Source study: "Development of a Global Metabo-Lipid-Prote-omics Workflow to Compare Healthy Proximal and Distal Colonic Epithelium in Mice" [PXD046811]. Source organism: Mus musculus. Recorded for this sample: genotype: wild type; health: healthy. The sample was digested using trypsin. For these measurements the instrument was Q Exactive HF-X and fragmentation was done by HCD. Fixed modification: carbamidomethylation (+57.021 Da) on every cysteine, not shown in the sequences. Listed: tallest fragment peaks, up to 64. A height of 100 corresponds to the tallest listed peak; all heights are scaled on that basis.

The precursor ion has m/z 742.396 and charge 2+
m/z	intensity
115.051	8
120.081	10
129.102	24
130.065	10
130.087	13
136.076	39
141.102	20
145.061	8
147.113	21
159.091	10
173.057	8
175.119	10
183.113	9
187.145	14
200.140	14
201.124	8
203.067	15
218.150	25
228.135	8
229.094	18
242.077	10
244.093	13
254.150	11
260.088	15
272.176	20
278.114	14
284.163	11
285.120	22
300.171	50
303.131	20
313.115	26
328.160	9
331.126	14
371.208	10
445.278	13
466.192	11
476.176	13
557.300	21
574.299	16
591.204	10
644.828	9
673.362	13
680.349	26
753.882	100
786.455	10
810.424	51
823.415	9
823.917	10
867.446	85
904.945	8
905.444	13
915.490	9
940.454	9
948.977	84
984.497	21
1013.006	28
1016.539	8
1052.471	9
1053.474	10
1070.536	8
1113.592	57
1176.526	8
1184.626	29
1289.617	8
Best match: LWAPTELVVNGER
Assignment confidence: secure, 99%
Mods: none
Elemental formula: C67H106N18O20
Calculated monoisotopic mass: 1482.7831 Da
Cleavages seen: 8 of 12
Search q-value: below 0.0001
Measured neutral mass: 1482.777 Da
Labelled peaks:
- immonium W, 159.091
- y1, 175.119
- a2, 272.176
- b2, 300.171
- b3, 371.208
- y10++, 557.300
- y5, 574.299
- y6, 673.362
- b6-H2O, 680.349
- y7, 786.455
- y8, 915.490
- y9, 1016.539
- y10, 1113.592
- y11, 1184.626